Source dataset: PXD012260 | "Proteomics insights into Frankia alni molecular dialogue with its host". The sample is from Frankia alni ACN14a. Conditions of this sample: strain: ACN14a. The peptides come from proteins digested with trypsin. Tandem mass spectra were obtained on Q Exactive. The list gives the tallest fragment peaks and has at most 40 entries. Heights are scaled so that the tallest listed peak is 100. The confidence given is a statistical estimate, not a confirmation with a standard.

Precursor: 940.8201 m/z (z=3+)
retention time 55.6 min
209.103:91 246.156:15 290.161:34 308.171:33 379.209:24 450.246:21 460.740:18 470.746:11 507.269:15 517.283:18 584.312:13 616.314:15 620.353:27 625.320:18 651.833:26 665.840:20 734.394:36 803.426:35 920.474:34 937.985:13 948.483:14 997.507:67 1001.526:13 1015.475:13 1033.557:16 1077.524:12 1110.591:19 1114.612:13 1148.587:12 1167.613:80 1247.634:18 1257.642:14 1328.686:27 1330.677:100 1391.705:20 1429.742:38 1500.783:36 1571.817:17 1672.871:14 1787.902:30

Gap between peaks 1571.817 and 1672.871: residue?
The spacing comes out at 101.054. That corresponds to threonine (T), residue mass 101.048.

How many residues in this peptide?
Length: 27 residues.

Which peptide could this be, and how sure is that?
HAVAAGINWIDTAAVYGLGHSEELVAR
Confidence in the match: 99%

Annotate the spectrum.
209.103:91[b2] 246.156:15[y2] 290.161:34[b3-H2O] 308.171:33[b3] 379.209:24[b4] 450.246:21[b5] 460.740:18[b9(2+)] 470.746:11[y8(2+)] 507.269:15[b6] 517.283:18[b10(2+)] 584.312:13[y11(2+)] 616.314:15[b12-H2O(2+)] 620.353:27[b7] 625.320:18[b12(2+)] 651.833:26[b13-H2O(2+)] 665.840:20[y12(2+)] 734.394:36[b8] 803.426:35[y7] 920.474:34[b9] 937.985:13[unknown] 948.483:14[unknown] 997.507:67[y9] 1001.526:13[unknown] 1015.475:13[unknown] 1033.557:16[b10] 1077.524:12[unknown] 1110.591:19[y10] 1114.612:13[unknown] 1148.587:12[b11] 1167.613:80[y11] 1247.634:18[unknown] 1257.642:14[unknown] 1328.686:27[unknown] 1330.677:100[y12] 1391.705:20[b14] 1429.742:38[y13] 1500.783:36[y14] 1571.817:17[y15] 1672.871:14[y16] 1787.902:30[y17]

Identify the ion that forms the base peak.
That peak, m/z 1330.677, is y12: the last 12 residues (YGLGHSEELVAR), charge 1+.

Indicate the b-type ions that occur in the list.
b2, b3, b4, b5, b6, b7, b8, b9, b10, b11, b12 and b14.

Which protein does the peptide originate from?
Aldo/keto reductase (FRAAL0602, Q0RT27), residues 36 to 62.

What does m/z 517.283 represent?
The peak at m/z 517.283 is assigned to b10(2+), which represents the first 10 residues (HAVAAGINWI), charge 2+.